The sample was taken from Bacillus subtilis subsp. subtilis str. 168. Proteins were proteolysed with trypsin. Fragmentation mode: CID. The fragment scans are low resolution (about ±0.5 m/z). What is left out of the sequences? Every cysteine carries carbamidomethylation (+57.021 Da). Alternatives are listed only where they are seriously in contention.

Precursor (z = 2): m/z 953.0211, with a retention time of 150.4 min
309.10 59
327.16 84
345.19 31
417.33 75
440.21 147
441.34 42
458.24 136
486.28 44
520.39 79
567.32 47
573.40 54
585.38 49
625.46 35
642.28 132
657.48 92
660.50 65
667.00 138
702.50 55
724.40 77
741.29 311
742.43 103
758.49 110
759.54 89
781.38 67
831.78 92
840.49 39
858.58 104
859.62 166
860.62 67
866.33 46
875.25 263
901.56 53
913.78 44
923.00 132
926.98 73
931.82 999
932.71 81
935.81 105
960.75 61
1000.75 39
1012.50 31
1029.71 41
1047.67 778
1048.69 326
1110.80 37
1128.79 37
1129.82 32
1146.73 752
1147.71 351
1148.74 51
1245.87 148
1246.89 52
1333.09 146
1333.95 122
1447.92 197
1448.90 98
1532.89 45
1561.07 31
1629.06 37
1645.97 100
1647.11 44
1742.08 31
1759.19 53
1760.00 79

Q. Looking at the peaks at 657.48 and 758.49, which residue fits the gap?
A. Here the gap is 101.01, a match for threonine (T) with its residue mass of 101.05.

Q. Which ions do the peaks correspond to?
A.
ion	m/z
b3-H2O	327.16
b3	345.19
b4	458.24
y4	520.39
b5	573.40
b6-H2O	642.28
y5	657.48
b6	660.50
y12 2+	667.00
y13 2+	724.40
y6	758.49
b7	759.54
y15 2+	831.78
b8-H2O	840.49
b8	858.58
y7	859.62
y7 iso1	860.62
y16 2+	875.25
y8	960.75
y9-H2O	1029.71
y9	1047.67
y9 iso1	1048.69
y10-H2O	1128.79
y10	1146.73
y11	1245.87
y11 iso1	1246.89
y13	1447.92
y13 iso1	1448.90
b14	1532.89
y14	1561.07
b15	1645.97
b15 iso1	1647.11
b16	1759.19

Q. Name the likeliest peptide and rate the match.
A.
* (+43.01)-LSTLDSVVSTTTHFILK - high, 90%

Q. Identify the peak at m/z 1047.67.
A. What appears at m/z 1047.67 is y9, namely the last 9 residues (STTTHFILK), charge 1+.